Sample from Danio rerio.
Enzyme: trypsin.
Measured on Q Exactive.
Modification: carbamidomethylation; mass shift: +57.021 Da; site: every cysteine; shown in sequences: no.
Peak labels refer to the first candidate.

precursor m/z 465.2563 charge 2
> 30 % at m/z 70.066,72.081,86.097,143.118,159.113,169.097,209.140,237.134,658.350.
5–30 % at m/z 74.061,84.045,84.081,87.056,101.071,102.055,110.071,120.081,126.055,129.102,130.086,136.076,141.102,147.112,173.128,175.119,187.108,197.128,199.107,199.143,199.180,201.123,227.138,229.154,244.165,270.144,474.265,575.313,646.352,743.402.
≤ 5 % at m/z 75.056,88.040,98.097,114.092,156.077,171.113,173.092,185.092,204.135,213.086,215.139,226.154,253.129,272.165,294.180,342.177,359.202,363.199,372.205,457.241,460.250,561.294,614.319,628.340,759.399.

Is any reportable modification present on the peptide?
No, nothing to report.

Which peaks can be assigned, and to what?
175.119 = y1 +R, 474.265 = y4 +PTT, 575.313 = y5 +T, 646.352 = y6 +A, 743.402 = y7 +P, 372.205 = y7²⁺, 187.108 = b2 +SV, 359.202 = y3-H2O, 457.241 = y4-NH3, 628.340 = y6-H2O, 363.199 = y7-H2O²⁺, 169.097 = b2-H2O, 159.113 = a2, 171.113 = int TP-CO, 173.092 = int AT, 197.128 = int VP, 199.107 = int TP, 270.144 = int PAT, 70.066 = Imm-P, 72.081 = Imm-V, 74.061 = Imm-T

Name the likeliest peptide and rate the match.
SVPATPTTR - 99%